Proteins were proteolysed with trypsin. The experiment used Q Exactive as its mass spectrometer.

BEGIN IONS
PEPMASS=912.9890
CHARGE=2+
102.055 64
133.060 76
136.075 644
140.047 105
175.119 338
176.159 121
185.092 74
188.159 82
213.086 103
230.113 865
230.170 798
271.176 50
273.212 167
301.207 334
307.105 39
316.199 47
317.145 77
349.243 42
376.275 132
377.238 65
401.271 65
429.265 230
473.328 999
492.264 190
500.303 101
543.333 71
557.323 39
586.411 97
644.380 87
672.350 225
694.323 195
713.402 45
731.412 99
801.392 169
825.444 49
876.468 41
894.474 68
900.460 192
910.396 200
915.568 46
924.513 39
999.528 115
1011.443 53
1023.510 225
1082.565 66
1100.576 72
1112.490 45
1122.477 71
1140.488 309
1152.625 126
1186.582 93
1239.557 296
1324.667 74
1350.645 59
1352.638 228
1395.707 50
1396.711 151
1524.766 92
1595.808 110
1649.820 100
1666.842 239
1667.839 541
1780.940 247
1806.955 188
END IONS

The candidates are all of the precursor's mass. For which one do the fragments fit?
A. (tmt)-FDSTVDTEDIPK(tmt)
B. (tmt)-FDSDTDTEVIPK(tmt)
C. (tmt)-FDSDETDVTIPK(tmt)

B, that is, (tmt)-FDSDTDTEVIPK(tmt).

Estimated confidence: 99%
Ions assigned: 102.06 immonium E | 230.17 intact tag | 349.24 a1 | 376.28 y1 | 377.24 b1 | 473.33 y2 | 492.26 b2 | 557.32 y8-H2O²⁺ | 586.41 y3 | 694.32 b4 | 910.40 b6 | 915.57 y6 | 1011.44 b7 | 1112.49 a8 | 1122.48 b8-H2O | 1140.49 b8 | 1239.56 b9 | 1352.64 b10